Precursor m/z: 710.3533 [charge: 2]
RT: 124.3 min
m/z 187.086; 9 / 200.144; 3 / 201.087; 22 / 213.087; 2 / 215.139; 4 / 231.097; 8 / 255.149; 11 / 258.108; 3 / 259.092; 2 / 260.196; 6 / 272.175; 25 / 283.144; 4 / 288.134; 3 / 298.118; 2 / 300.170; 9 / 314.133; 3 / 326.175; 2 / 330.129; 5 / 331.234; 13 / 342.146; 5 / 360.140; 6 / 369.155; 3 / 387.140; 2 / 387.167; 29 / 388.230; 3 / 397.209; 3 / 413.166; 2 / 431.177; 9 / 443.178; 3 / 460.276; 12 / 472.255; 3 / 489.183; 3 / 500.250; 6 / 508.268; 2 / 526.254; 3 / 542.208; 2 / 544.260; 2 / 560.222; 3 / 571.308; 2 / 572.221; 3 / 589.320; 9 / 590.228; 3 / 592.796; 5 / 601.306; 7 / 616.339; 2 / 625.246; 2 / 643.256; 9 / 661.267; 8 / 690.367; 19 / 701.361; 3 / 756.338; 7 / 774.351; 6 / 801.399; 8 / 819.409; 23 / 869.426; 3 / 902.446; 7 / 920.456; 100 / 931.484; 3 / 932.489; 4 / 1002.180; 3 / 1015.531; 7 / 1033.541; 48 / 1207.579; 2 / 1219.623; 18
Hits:
1. AEWLTETEEALK - 0.99
PTMs: none | Precursor mass error: -0.6 ppm | Explained intensity: 75% | Neutral mass: 1418.692 Da | Order not fixed by the main ion series: A1-E2, L11-K12
Peak assignments: y2+ 260.196 | y3+ 331.234 | y4+ 460.276 | y5+ 589.320 | y6+ 690.367 | y7+ 819.409 | y8+ 920.456 | y9+ 1033.541 | y10+ 1219.623 | b2+ 201.087 | b3+ 387.167 | b4+ 500.250 | y5-H2O+ 571.308 | y7-H2O+ 801.399 | y8-H2O+ 902.446 | y9-H2O+ 1015.531 | y9-H2O++ 508.268 | b3-H2O+ 369.155 | a4+ 472.255 | TE-H2O internal 213.087 | LT internal 215.139 | TE internal 231.097 | EE internal 259.092 | WL-CO internal 272.175 | WL internal 300.170 | EEA internal 330.129 | ETE internal 360.140 | TEEA internal 431.177 | ETEE internal 489.183

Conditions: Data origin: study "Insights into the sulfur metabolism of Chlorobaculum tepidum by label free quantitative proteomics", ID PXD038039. Derived from Chlorobaculum tepidum TLS. Sample details: material: whole cell lysate; time: 20 hours post incubation. Peptides were generated by digestion with trypsin. Fragmentation technique: HCD.